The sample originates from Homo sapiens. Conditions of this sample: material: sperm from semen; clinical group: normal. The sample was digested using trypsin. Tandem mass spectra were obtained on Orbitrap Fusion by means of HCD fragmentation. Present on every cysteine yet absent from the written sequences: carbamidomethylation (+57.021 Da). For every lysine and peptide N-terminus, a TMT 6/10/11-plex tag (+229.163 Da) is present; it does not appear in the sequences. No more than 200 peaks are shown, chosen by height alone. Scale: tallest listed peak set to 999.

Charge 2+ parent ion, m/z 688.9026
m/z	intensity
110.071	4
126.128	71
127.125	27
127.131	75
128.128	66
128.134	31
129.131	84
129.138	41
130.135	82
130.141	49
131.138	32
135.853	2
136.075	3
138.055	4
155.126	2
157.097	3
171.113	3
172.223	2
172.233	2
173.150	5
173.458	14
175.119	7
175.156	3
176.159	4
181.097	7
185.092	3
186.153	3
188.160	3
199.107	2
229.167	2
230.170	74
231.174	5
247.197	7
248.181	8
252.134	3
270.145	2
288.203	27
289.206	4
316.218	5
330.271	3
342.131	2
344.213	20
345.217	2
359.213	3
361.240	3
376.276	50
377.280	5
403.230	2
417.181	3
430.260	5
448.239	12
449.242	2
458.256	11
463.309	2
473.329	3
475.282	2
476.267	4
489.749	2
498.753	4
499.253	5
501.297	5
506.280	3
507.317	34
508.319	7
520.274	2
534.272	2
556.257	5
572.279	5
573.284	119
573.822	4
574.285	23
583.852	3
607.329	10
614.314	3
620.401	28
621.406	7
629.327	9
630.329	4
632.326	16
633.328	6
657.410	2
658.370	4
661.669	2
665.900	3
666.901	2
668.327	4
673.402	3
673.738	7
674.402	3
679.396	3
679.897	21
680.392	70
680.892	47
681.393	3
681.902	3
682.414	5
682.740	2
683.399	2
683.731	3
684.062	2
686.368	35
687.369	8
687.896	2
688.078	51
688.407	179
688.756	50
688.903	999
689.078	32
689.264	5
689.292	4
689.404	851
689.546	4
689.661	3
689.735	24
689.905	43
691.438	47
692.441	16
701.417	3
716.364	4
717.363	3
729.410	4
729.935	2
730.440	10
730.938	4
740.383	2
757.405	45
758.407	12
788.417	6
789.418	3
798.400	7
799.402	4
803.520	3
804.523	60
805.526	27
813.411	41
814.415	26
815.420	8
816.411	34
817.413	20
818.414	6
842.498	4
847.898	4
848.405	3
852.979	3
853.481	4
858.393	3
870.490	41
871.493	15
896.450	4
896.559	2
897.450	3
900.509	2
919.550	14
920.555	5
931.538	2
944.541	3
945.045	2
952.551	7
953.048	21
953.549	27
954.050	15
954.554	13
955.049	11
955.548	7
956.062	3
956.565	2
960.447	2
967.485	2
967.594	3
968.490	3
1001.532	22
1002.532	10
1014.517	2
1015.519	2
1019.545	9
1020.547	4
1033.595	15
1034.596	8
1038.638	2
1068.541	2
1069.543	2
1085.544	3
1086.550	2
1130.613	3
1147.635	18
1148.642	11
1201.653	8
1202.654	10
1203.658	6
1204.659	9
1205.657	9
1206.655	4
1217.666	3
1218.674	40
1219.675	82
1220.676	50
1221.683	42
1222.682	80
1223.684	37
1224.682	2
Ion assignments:
376.28 y1
507.32 y2
620.40 y3
691.44 y4
804.52 y5
919.55 y6
1033.60 y7
344.21 b1
458.26 b2
573.28 b3
686.37 b4
757.41 b5
870.49 b6
1001.53 b7
556.26 b3-NH3
740.38 b5-NH3
316.22 a1
430.26 a2
658.37 a4
729.41 a5
842.50 a6
679.90 parent-H2O^2
680.39 parent-NH3^2
688.90 parent^2
230.17 tag ion
126.13 reporter
127.13 reporter
127.13 reporter
128.13 reporter
128.13 reporter
129.13 reporter
129.14 reporter
130.14 reporter
130.14 reporter
131.14 reporter
231.17 tag ion 13C
345.22 b1 13C
377.28 y1 13C
508.32 y2 13C
574.29 b3 13C
621.41 y3 13C
680.89 parent-NH3^2 13C
681.39 parent-NH3^2 13C2
687.37 b4 13C
692.44 y4 13C
758.41 b5 13C
805.53 y5 13C
871.49 b6 13C
920.56 y6 13C
1002.53 b7 13C
1034.60 y7 13C
Best hit: NNDIALMK
Probability correct: 99%
PTMs: only the fixed ones
Mass error: +0.5 ppm
Intensity explained: 52%
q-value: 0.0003
Source protein: Transmembrane protease serine 2 (TMPRSS2, O15393)
Residues: 343-350
Species: Homo sapiens
Precursor neutral mass: 1375.791 Da
Order taken from the database: none